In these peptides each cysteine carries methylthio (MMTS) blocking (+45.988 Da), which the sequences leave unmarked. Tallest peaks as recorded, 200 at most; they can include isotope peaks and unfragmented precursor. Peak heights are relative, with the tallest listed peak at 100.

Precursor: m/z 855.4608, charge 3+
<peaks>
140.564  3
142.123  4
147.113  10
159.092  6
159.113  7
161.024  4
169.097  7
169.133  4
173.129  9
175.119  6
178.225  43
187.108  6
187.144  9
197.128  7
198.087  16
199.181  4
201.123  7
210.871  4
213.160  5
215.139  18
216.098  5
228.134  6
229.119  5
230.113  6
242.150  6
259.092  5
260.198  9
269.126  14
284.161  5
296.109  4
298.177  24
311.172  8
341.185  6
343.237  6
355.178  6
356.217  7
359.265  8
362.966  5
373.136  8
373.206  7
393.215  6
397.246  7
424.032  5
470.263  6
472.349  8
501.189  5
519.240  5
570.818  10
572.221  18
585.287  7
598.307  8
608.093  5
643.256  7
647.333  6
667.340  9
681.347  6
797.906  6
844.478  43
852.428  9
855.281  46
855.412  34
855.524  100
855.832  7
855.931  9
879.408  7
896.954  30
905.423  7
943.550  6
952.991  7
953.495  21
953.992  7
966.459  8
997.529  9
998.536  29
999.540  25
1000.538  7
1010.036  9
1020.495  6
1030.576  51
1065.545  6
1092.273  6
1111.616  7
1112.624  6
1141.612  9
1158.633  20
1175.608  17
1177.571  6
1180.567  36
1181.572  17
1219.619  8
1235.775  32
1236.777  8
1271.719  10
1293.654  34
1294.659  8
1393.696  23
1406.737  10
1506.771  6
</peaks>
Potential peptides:
1. LTTVTEDKYEILQSVDDAAIVIK, probability 99%
Chemical formula: C114H190N26O40
Theoretical neutral mass: 2563.3633 Da
Explained intensity: 33%
Bond coverage: 11 of 22
From protein: Interleukin enhancer-binding factor 3 (Ilf3, Q9Z1X4)
Residues: 136-158
Measured neutral mass: 2563.361 Da
Residues the ladder does not order: L1-T2, T3-E10, D16-A19
Fragment annotation: 1030.576 y10; 844.478 y8; 1180.567 b10; 1293.654 b11; 298.177 b3-H2O; 1158.633 y11; 215.139 b2; 1181.572 b10 isotope; 1175.608 y21++; 1406.737 b12; 147.113 y1; 570.818 y11-H2O++; 1271.719 y12; 187.144 a2; 1141.612 y11-NH3; 260.198 y2; 359.265 y3; 373.136 internal DDAA; 1294.659 b11 isotope; 472.349 y4; 197.128 b2-H2O; 397.246 b4-H2O; 356.217 internal EIL; 943.550 y9; 647.333 b11++

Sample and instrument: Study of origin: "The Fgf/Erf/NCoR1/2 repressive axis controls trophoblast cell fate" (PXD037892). Organism(s): Mus musculus. The sample: strain: TSGFP trophoblast stem cell line; material: trophoblast stem cells; genotype: Tbl1x-3xFlag overexpression; treatment: PD0325901; dose: 3 µM; extract: anti-FLAG co-immunoprecipitation of nuclear extract, on-bead digest; method: Orbitrap Fusion Lumos. Proteins were proteolysed with trypsin. Fragmentation | HCD.